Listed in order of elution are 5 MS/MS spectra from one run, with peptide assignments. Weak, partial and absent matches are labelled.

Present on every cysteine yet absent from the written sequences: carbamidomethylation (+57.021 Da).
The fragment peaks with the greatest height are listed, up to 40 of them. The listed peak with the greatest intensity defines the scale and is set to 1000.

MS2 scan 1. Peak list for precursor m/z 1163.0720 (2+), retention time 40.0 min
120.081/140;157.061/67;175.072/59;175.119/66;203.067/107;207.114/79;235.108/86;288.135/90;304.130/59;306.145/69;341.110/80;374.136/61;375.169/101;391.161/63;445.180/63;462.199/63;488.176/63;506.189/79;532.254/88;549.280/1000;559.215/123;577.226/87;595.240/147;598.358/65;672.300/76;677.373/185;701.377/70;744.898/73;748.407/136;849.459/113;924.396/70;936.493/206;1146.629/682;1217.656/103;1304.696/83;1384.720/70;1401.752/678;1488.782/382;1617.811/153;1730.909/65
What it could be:
1) DSSSFALESPSAPISTAKPNYR: 99%
Peak labels: y(4)+ = 549.280, y(10)+ = 1146.629, y(13)+ = 1401.752, y(14)+ = 1488.782, y(8)+ = 936.493, y(5)+ = 677.373, y(15)+ = 1617.811, b(6)+ = 595.240, Imm-F = 120.081, y(6)+ = 748.407, y(7)+ = 849.459, b(2)+ = 203.067, y(11)+ = 1217.656, internal PNY = 375.169, internal SFA-H2O = 288.135, y(4)-NH3+ = 532.254, b(6)-H2O+ = 577.226, internal SF = 235.108, y(12)+ = 1304.696, b(5)-H2O+ = 506.189, internal SF-CO = 207.114, y(14)++ = 744.898, y(13)-NH3+ = 1384.720, b(9)+ = 924.396, y(13)++ = 701.377, internal SFA = 306.145, y(1)+ = 175.119, y(16)+ = 1730.909, internal PISTAK = 598.358, a(2)+ = 175.072

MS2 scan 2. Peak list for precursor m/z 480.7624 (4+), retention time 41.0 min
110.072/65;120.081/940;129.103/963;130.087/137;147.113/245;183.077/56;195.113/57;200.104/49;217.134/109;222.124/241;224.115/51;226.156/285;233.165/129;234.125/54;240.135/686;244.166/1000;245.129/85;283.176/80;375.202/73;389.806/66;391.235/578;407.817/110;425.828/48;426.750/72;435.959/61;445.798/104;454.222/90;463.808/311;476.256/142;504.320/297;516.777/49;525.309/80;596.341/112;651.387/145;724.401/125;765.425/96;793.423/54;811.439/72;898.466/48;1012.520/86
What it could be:
1) EKPGKLEAQSSNFLFPK: 90%
Peak labels: y(2)+ = 244.166, y(1)-H2O+ = 129.103, Imm-F = 120.081, b(2)-H2O+ = 240.135, y(3)+ = 391.235, y(4)+ = 504.320, y(2)-H2O+ = 226.156, y(1)+ = 147.113, y(5)+ = 651.387, p-H2O++++ = 476.256, y(1)-NH3+ = 130.087, internal PGKLEA = 596.341, internal FP-CO = 217.134, y(6)+ = 765.425, internal FP = 245.129, internal KPG = 283.176, internal NFL = 375.202, internal AQ = 200.104

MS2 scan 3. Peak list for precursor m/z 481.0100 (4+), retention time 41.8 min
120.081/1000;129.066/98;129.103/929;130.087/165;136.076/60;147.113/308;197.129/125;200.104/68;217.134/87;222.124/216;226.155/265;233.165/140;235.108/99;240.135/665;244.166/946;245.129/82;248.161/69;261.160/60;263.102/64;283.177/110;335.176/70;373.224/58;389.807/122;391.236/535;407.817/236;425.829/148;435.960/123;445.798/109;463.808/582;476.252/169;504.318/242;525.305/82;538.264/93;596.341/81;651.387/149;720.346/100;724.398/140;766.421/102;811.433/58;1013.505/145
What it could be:
1) EKPGKLEAQSSN(deam)FLFPK: 40%
2) EKPGKLEAQSSNFLFPK with an M+1 precursor: 40%
3) EKPGKLEAQ(deam)SSNFLFPK: 10%
Peak labels for the first candidate: Imm-F = 120.081, y(2)+ = 244.166, y(1)-H2O+ = 129.103, b(2)-H2O+ = 240.135, y(3)+ = 391.236, y(1)+ = 147.113, y(2)-H2O+ = 226.155, y(4)+ = 504.318, y(1)-NH3+ = 130.087, y(5)+ = 651.387, internal FL-CO = 233.165, internal KPG = 283.177, y(6)+ = 766.421, internal N(deam)F-CO = 235.108, internal FP-CO = 217.134, internal PGKLE = 525.305, internal FP = 245.129, internal PGKLEA = 596.341, internal AQ = 200.104, internal N(deam)F = 263.102, internal FL = 261.160, y(3)-H2O+ = 373.224

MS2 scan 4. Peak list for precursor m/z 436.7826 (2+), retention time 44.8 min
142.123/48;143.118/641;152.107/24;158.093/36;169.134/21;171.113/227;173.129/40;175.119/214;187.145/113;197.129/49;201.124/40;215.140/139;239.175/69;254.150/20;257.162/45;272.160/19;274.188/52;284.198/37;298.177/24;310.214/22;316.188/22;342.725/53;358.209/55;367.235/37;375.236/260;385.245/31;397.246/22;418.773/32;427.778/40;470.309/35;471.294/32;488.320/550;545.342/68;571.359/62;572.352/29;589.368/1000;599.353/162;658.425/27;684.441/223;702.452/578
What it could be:
1) GLLTLTVR: 99%
Peak labels: y(5)+ = 589.368, a(2)+ = 143.118, y(6)+ = 702.452, y(4)+ = 488.320, y(3)+ = 375.236, b(2)+ = 171.113, y(6)-H2O+ = 684.441, y(1)+ = 175.119, internal LT = 215.140, internal LT-CO = 187.145, y(5)-H2O+ = 571.359, y(3)-NH3+ = 358.209, y(6)-H2O++ = 342.725, y(2)+ = 274.188, internal LT-H2O = 197.129, y(2)-NH3+ = 257.162, internal TV-CO = 173.129, internal TV = 201.124, p-H2O++ = 427.778, b(4)-H2O+ = 367.235, b(3)+ = 284.198, y(1)-NH3+ = 158.093, y(4)-H2O+ = 470.309, y(4)-NH3+ = 471.294, b(4)+ = 385.245, internal TLT-H2O = 298.177, internal TLT = 316.188

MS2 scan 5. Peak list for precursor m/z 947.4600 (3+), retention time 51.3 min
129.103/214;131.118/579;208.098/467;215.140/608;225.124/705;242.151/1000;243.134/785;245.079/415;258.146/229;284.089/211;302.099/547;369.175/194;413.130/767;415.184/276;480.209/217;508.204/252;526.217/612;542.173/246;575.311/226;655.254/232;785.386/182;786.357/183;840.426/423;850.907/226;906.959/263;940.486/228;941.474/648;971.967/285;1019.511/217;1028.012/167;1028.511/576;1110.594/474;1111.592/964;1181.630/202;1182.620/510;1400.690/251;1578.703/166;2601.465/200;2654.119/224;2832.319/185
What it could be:
1) LQEGDEILELNGESMAGLTHQDALQ(deam)K: 80%
2) LQEGDEILELNGESMAGLTHQ(deam)DALQK: 10%
Positional isomers that this scan does not fully resolve.
Peak labels for the first candidate: b(2)+ = 242.151, internal EI = 243.134, b(2)-NH3+ = 225.124, y(8)+ = 941.474, b(5)-NH3+ = 526.217, internal LT = 215.140, y(19)++ = 1028.511, internal EGD = 302.099, y(11)+ = 1182.620, y(7)+ = 840.426, internal DE = 245.079, y(18)++ = 971.967, internal GDEI = 415.184, y(13)+ = 1400.690, y(2)-H2O+ = 258.146, y(5)+ = 575.311, y(16)++ = 850.907, y(19)-H2O++ = 1019.511, y(1)-H2O+ = 129.103, internal EGD-H2O = 284.089

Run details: The analysed material came from Homo sapiens. The protease here was trypsin. Note that fragmentation was by HCD.